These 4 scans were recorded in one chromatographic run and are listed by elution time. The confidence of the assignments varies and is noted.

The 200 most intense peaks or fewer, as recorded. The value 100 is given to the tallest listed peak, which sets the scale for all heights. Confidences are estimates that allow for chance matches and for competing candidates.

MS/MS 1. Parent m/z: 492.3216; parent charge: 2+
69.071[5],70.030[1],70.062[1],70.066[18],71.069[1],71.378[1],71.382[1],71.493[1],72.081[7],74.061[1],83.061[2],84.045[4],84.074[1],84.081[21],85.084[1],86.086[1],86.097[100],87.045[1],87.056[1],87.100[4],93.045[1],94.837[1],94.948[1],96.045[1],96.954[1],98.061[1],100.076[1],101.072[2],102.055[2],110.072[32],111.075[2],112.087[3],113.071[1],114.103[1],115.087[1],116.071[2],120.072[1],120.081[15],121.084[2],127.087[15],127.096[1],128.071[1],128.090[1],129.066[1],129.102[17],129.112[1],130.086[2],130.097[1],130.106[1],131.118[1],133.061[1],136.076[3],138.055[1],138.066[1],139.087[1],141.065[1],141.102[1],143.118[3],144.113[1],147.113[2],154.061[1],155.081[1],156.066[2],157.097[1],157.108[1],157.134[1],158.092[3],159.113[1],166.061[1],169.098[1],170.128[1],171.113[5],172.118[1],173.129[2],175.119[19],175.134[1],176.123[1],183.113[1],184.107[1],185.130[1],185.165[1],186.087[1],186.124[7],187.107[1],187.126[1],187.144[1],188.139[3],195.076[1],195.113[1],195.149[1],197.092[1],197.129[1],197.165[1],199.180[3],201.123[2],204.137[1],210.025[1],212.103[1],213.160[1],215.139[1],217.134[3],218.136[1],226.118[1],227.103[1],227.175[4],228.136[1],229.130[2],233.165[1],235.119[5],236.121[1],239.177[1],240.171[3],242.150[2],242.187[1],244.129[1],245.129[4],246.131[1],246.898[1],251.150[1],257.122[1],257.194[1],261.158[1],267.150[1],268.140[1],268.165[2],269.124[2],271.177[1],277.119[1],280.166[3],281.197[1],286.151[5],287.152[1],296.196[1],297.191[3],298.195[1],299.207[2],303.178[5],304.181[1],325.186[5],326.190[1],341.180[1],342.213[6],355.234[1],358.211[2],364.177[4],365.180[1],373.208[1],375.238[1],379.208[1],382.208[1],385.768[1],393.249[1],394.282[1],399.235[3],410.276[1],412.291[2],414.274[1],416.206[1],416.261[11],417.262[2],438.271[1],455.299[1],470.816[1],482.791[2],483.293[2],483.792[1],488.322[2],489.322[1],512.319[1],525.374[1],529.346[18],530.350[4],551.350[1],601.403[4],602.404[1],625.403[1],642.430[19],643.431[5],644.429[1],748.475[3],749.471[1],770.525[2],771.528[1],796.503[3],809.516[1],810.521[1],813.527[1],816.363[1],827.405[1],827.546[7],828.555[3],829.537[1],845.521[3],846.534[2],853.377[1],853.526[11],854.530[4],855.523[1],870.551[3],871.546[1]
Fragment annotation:
ion	m/z
imm(L/I)	86.097
y1	175.119
y5	642.430
y4	529.346
y7-NH3	853.526
y3	416.261
b3	342.213
b3-NH3	325.186
y5 isotope	643.431
b2	171.113
y2	303.178
y2-NH3	286.151
y7-NH3 isotope	854.530
imm(L/I) isotope	87.100
y4 isotope	530.350
int. LL	227.175
imm(Q-NH3)	84.045
a2	143.118
int. LL-CO	199.180
y6-NH3	796.503
y7	870.551
y3-NH3	399.235
imm(R-NH3)	112.087
y1-NH3	158.092
int. GK(+43.01)	229.130
imm(Q)	101.072
int. LQ	242.150
y3 isotope	417.262
b4-NH3	438.271
y4-NH3	512.319
y1 isotope	176.123
b3-NH3 isotope	326.190
y6	813.527
y1-H2O	157.108
y5-NH3	625.403
b4	455.299
y2 isotope	304.181
y5 2nd isotope	644.429
int. LLQ	355.234
b5-NH3	551.350
y2-NH3 isotope	287.152
b2 isotope	172.118
Peptide call: IGK(+43.01)LLLQR (confidence 0.90)
Mass error: -0.1 ppm
Order not shown by the fragments: none

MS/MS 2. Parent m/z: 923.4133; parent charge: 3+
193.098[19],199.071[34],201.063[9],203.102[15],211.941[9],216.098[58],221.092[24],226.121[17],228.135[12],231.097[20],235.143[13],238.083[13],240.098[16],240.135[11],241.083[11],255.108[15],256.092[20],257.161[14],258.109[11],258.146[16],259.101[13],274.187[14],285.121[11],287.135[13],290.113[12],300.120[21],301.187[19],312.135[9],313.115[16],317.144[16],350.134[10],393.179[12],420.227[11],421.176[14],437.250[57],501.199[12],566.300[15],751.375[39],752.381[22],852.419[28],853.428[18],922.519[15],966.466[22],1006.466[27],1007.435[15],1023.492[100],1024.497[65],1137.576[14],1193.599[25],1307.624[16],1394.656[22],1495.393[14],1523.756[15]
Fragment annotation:
ion	m/z
y9	1023.492
y9 isotope	1024.497
b2	216.098
y3	437.250
y6	751.375
b2-NH3	199.071
y7	852.419
y9-NH3	1006.466
y11	1193.599
int. GY	221.092
y14	1394.656
y6 isotope	752.381
y8	966.466
b3-NH3	300.120
int. GY-CO	193.098
y7 isotope	853.428
b3	317.144
y13	1307.624
int. QE-H2O	240.098
y4	566.300
y2-NH3	257.161
y2	274.187
int. SGGG	259.101
int. TGQ	287.135
int. GGI	228.135
y3-NH3	420.227
int. QE	258.109
Peptide call: TNTDGAGYGSTGYGASGGGIGNTGQEYVR at M+1 (confidence 0.90)
Order not shown by the fragments: T1-N2, D4-A15, G19-I20, G24-Q25, V28-R29

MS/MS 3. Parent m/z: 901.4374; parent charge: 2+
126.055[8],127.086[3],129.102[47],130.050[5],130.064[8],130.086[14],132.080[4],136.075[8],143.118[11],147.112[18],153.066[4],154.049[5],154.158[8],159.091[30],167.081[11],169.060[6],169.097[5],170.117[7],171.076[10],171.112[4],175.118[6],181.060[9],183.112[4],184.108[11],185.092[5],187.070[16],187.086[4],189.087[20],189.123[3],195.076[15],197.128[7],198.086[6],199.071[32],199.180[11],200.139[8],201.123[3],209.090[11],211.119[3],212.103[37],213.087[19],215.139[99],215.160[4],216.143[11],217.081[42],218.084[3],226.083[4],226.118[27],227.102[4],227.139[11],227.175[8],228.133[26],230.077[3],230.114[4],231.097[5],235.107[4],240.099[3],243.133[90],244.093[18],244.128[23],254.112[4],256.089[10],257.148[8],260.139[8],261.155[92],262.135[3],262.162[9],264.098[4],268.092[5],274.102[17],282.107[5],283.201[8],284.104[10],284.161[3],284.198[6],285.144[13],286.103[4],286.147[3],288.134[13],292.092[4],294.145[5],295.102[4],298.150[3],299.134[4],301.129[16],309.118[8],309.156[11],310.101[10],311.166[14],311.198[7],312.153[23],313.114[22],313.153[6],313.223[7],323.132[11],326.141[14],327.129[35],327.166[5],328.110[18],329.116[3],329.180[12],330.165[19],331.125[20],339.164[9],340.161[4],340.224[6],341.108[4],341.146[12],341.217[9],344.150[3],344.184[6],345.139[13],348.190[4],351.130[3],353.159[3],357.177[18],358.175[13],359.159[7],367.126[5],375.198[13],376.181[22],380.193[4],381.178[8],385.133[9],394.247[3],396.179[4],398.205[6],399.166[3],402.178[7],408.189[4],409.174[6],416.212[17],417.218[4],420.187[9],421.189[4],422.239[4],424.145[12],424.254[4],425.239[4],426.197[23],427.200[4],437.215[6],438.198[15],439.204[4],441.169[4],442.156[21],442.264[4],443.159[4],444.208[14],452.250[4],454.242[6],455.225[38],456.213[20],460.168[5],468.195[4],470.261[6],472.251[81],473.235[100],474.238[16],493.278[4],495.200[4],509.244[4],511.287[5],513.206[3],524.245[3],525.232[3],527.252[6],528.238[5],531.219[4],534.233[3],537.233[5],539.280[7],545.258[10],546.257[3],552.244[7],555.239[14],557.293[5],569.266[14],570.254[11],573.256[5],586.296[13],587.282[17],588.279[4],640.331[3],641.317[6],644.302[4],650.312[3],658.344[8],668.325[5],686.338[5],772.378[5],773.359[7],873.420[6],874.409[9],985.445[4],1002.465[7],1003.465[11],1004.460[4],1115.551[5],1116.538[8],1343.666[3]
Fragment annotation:
ion	m/z
y4	473.235
a2	215.139
y2	261.155
b2	243.133
y1-H2O	129.102
y4-H2O	455.225
int. NPN(+0.98)	327.129
imm(W)	159.091
int. GGL	228.133
b3-H2O	312.153
y2-NH3	244.128
y3	376.181
y4-NH3	456.213
int. SEGG	331.125
b3	330.165
int. EGGL	357.177
y1	147.112
int. EGG	244.093
y5	587.282
int. SEG	274.102
y4 isotope	474.238
b6-H2O	555.239
y1-NH3	130.086
a2 isotope	216.143
y8	1003.465
y5-NH3	570.254
a6	545.258
int. GGLI	341.217
y7	874.409
a7	658.344
y9	1116.538
y3-NH3	359.159
y6	773.359
int. TWN	402.178
int. IET	344.184
int. GLI	284.198
b3-H2O isotope	313.153
b6	573.256
b7	686.338
b7-H2O	668.325
int. ETWN	531.219
y8 isotope	1004.460
int. EGG-H2O	226.083
int. NPN(+0.98)N	441.169
y8-H2O	985.445
y12	1343.666
int. WNPN(+0.98)	513.206
a6 isotope	546.257
Peptide call: IESEGGLIETWNPN(+0.98)NK (confidence 0.75); else IESEGGLIETWN(+0.98)PNNK (confidence 0.15)
Localization is not certain.

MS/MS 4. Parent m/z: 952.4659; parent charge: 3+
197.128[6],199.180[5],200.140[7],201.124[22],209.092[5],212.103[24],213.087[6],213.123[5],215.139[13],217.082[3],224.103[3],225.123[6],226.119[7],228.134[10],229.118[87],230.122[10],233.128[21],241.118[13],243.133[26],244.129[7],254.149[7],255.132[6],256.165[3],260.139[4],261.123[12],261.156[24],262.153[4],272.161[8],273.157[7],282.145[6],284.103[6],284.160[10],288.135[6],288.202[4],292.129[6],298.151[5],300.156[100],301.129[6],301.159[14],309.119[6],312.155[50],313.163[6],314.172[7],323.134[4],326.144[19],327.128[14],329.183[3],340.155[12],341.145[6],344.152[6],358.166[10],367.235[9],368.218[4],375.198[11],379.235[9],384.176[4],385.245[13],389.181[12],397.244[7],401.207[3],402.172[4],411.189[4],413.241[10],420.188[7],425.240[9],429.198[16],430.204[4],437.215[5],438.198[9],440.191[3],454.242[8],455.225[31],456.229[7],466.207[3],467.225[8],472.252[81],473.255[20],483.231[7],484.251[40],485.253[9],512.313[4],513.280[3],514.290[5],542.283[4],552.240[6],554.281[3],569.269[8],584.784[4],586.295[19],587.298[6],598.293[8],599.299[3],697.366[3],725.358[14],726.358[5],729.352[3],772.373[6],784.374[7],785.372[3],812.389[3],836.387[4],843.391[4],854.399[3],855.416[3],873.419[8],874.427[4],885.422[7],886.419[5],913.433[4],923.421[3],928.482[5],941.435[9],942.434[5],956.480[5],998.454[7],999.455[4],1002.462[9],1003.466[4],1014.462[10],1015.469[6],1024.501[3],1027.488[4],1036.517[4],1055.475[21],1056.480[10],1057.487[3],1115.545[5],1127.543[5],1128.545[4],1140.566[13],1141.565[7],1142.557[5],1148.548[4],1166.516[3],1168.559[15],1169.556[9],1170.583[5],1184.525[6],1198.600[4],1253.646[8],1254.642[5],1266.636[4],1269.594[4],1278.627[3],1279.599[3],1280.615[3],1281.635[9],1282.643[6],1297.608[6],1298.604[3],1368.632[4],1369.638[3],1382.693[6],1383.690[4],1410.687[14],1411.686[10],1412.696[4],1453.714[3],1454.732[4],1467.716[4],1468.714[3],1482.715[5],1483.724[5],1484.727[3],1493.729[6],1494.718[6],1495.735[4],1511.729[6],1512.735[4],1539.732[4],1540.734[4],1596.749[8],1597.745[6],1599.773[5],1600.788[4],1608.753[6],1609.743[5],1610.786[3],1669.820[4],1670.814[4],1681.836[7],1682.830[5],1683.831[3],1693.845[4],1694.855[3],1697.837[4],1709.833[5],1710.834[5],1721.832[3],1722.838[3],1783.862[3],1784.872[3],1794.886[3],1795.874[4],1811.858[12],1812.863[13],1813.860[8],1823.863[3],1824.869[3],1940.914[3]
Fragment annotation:
ion	m/z
b3	300.156
b2	229.118
a2	201.124
int. NPN	326.144
int. DALE	429.198
b21-NH3 2+	1168.559
int. PDN	327.128
b3 isotope	301.159
int. PDNRIE	725.358
a4	385.245
y16-NH3 isotope	1812.863
y16-NH3	1811.858
b4	413.241
b2 isotope	230.122
int. GGL	228.134
b15	1596.749
a3	272.161
y16-NH3 2nd isotope	1813.860
a16	1681.836
int. ALE	314.172
y4-NH3	483.231
b3-H2O	282.145
b15 isotope	1597.745
a14	1511.729
int. PDNRIE isotope	726.358
a16 isotope	1682.830
b16	1709.833
b13	1482.715
b13 isotope	1483.724
a5	514.290
b16 isotope	1710.834
b11	1266.636
a14 isotope	1512.735
b14	1539.732
b5	542.283
b14 isotope	1540.734
int. DALE isotope	430.204
int. NRIE	513.280
b13 2nd isotope	1484.727
b9	1024.501
int. NPNN	440.191
a16 2nd isotope	1683.831
b16 2+	855.416
Peptide call: LDALEPDNRIESEGGLIETWNPNNR at M+3 (confidence 0.25); else LDALEPDNRIESEGGLIETWN(+0.98)PNNR at M+2 (confidence 0.05)
The extra dalton could be deamidation or an isotope peak.

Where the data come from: Protein digestion was performed with trypsin. Fragmentation was carried out by HCD.